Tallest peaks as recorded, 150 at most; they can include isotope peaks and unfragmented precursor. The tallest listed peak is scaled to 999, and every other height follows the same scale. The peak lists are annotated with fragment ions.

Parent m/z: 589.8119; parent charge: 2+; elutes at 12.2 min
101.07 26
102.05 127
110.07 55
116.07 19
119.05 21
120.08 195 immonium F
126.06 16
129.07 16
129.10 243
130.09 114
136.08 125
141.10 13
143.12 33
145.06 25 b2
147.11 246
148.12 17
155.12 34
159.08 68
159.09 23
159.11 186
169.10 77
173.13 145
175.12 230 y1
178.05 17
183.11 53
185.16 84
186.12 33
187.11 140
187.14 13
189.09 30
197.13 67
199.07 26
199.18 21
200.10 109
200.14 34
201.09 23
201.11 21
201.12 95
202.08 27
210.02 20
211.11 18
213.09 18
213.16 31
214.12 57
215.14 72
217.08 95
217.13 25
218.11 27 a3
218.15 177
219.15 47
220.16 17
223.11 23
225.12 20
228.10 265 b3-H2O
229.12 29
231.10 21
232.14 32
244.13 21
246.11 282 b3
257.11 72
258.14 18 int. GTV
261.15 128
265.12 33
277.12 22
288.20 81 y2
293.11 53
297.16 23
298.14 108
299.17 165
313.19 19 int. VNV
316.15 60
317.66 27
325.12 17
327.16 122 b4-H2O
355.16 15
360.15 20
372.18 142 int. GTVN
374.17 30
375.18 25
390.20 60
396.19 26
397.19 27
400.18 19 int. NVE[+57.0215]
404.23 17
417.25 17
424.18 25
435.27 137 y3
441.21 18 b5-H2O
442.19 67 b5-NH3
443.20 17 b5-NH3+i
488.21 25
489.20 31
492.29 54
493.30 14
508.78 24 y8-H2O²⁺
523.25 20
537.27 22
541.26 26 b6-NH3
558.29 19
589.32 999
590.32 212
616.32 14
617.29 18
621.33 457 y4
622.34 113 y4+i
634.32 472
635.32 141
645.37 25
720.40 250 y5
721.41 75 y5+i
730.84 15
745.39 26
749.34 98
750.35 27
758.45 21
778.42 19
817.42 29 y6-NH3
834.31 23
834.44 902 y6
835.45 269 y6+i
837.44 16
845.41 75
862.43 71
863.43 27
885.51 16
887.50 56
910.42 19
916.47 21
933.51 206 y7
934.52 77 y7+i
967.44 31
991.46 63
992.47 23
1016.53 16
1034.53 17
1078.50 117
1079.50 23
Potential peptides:
- SGTVNVE[+57.0215]FIR, probability 75%

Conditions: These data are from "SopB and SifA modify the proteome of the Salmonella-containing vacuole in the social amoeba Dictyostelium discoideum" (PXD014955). Organisms in this study: Dictyostelium discoideum and Salmonella enterica subsp. enterica serovar Typhimurium str. 14028S. The sample: fraction: gel slice 2. Cleavage enzyme: trypsin. Which instrument and fragmentation? Q Exactive and HCD.